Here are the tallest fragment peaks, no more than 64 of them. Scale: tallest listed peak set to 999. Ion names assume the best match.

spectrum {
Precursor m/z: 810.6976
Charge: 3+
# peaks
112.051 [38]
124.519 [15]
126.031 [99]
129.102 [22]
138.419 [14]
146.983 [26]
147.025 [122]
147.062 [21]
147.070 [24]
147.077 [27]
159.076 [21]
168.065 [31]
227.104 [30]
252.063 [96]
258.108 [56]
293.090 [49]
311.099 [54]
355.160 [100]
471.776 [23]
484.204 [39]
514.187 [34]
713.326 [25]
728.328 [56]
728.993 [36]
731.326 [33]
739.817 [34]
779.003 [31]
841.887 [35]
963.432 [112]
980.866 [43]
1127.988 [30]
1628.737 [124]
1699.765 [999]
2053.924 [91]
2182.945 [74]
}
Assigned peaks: {"731.326": "y7", "1628.737": "b15", "1699.765": "b16", "963.432": "b18++", "2053.924": "b19", "2182.945": "b20", "159.076": "y2-H2O", "841.887": "b16-NH3++", "227.104": "internal PE", "258.108": "internal EQ", "355.160": "internal PEQ", "484.204": "internal PEQE"}
Leading candidate: KEGEEEKPAEATEEAAPEQEAAS
Probability: 60%
Observed mass: 2429.071 Da

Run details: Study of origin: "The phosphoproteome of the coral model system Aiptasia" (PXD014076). The sample derives from Exaiptasia diaphana. Sample details: material: whole anemones; extract: TiO2 phosphopeptide enrichment after high pH fractionation. The peptides come from proteins digested with trypsin. Multiply charged fragments may be listed at their singly charged m/z, since the data were charge-deconvoluted.